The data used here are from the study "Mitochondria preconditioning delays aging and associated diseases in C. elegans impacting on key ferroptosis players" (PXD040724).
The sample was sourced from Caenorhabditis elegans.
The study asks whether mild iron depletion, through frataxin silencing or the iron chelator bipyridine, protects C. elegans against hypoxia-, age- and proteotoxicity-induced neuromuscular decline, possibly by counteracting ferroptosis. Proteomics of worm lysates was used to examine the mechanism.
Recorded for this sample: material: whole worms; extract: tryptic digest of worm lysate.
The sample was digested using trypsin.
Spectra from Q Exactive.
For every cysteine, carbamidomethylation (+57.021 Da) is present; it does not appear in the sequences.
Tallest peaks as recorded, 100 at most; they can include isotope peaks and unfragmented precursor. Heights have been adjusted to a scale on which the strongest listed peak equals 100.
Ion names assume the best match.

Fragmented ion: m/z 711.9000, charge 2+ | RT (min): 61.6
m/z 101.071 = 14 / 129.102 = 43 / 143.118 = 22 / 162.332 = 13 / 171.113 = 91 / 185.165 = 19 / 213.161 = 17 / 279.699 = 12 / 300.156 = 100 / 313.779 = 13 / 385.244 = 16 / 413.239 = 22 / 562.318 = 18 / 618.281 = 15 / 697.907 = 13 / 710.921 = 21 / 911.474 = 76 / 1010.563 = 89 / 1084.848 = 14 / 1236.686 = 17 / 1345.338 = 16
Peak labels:
- 911.474: y8
- 1010.563: y9 +V
- 562.318: y10^2+ +I
- 171.113: b2 +VA
- 300.156: b3 +E
- 413.239: b4 +I
- 129.102: y1-H2O
- 143.118: a2
- 385.244: a4
- 185.165: IV-CO internal
- 213.161: IV internal
Peptide candidates:
- VAEIVSGLEYSKK: 0.90
Calculated mass: 1421.7766 Da
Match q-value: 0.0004
Observed mass: 1421.785 Da